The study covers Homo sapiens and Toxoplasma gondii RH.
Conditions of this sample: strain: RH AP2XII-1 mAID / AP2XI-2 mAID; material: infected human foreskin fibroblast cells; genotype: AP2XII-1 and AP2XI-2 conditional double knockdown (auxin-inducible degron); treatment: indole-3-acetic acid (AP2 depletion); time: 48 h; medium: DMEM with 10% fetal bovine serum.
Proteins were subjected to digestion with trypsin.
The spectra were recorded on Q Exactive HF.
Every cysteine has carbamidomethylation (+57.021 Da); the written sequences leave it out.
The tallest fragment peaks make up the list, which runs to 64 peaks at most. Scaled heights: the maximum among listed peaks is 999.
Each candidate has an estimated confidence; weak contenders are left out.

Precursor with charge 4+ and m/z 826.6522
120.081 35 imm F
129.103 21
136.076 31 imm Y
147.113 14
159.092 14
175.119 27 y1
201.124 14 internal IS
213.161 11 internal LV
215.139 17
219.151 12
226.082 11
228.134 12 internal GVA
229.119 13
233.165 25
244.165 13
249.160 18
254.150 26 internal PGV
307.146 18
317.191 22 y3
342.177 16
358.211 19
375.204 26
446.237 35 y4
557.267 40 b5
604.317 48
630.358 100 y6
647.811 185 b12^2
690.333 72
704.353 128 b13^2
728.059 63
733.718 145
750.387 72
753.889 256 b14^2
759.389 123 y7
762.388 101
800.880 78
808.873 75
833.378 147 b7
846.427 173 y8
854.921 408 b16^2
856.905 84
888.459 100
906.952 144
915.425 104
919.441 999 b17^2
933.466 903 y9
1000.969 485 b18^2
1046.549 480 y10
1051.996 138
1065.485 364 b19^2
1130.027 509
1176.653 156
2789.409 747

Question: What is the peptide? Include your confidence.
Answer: RADVDEFPGVAHLVSDEYEQISSEALEAAR 0.99